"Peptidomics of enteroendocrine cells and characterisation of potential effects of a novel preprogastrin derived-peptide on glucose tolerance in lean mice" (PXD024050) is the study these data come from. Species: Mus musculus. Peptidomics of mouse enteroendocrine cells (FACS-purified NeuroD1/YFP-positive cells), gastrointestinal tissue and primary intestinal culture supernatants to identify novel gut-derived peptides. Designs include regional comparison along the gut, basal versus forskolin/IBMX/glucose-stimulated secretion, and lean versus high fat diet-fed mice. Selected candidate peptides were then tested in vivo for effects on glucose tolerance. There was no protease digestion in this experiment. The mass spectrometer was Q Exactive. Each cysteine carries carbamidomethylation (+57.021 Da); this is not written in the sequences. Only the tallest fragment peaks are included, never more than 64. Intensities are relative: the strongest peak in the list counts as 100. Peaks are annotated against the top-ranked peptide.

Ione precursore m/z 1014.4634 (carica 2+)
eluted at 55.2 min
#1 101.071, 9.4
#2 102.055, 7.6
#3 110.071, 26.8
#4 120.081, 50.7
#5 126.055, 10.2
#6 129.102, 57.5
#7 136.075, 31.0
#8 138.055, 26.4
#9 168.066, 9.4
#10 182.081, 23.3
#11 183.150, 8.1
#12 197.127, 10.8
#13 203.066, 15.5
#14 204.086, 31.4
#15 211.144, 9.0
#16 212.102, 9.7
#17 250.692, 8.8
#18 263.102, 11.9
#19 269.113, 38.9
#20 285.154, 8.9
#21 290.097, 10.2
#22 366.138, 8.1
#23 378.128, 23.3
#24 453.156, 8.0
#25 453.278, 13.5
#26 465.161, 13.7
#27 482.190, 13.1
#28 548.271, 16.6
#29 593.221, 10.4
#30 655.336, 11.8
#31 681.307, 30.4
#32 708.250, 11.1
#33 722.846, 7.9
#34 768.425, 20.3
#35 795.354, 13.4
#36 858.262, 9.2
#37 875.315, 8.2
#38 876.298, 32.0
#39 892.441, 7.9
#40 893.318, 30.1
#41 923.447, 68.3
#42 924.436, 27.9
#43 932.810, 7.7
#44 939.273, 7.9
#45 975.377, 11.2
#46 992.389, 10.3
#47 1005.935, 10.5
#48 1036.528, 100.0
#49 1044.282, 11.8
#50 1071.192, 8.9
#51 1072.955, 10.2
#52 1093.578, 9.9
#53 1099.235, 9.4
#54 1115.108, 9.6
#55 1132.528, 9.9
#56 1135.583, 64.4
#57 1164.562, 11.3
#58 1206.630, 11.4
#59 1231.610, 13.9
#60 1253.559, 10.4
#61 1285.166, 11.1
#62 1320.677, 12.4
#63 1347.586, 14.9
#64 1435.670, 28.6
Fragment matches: y1 +Y 182.081, y2 +S 269.113, y6 681.307, y8 +GG 795.354, y9 +K 923.447, y10 +L 1036.528, y11 +V 1135.583, y12 +A 1206.630, y13 +N 1320.677, b2 +FD 263.102, b3 +D 378.128, b4 +S 465.161, b5 +Q 593.221, b6 +D 708.250, b8 +NA 893.318, b9 +V 992.389, b14^2+ 722.846, y4-18 453.156, b8-18 875.315, b8-17 876.298, b9-17 975.377, parent-17^2+ 1005.935, internal PL-28 183.150, internal DS 203.066, internal PL 211.144, internal GGP 212.102, internal NAV 285.154, internal SDS 290.097, imm Q 101.071, imm F 120.081, imm Y 136.075
Ranking:
1. FDDSQDNAVLKGGPLSDSY, confident
Mods: none
Formula: C87H130N22O34
Calculated monoisotopic mass: 2026.9120 Da
Error: +0.1 ppm
Intensity explained: 59%
Bonds covered: 14 of 18
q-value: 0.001
Neutral mass: 2026.912 Da
Order taken from the database: F1-D2, L15-D17